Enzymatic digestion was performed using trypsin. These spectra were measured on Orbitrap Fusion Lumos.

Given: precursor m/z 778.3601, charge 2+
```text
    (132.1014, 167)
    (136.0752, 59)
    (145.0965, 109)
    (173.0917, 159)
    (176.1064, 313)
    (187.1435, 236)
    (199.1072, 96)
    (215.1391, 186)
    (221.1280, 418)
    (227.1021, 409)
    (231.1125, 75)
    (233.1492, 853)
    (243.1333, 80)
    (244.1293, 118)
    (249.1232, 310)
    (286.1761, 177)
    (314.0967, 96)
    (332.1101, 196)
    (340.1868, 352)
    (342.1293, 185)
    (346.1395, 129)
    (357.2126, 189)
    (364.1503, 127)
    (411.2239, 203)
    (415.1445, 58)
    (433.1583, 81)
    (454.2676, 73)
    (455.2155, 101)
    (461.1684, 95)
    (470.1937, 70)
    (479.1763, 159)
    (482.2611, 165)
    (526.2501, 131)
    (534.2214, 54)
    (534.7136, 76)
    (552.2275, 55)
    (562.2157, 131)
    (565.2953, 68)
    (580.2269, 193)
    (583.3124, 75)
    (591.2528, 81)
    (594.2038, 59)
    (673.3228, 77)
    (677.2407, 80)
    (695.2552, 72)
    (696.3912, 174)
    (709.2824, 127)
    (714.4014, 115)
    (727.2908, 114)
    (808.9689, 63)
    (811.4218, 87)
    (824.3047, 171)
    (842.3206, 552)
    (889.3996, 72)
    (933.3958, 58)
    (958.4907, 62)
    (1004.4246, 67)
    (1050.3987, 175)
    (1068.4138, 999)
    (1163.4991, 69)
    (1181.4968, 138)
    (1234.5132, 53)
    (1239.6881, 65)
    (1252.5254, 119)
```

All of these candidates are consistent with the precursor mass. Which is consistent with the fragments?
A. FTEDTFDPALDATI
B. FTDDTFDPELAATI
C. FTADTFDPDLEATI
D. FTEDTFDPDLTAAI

B.

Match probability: 99%
Ion assignments: 132.1014 is y1; 233.1492 is y2; 714.4014 is y7; 249.1232 is b2; 364.1503 is b3; 479.1763 is b4; 580.2269 is b5; 727.2908 is b6; 842.3206 is b7; 1068.4138 is b9; 1181.4968 is b10; 1252.5254 is b11; 215.1391 is y2-H2O; 286.1761 is y3-H2O; 357.2126 is y4-H2O; 696.3912 is y7-H2O; 811.4218 is y8-H2O; 958.4907 is y9-H2O; 231.1125 is b2-H2O; 346.1395 is b3-H2O; 461.1684 is b4-H2O; 562.2157 is b5-H2O; 709.2824 is b6-H2O; 824.3047 is b7-H2O; 1050.3987 is b9-H2O; 1234.5132 is b11-H2O; 221.1280 is a2; 552.2275 is a5; 145.0965 is internal-AT-CO; 173.0917 is internal-AT; 199.1072 is internal-PE-CO; 227.1021 is internal-PE; 243.1333 is internal-EL; 244.1293 is internal-AAT; 314.0967 is internal-TDD-H2O; 332.1101 is internal-TDD; 340.1868 is internal-PEL; 342.1293 is internal-DPE; 411.2239 is internal-PELA; 433.1583 is internal-TDDT; 455.2155 is internal-DPEL; 482.2611 is internal-PELAA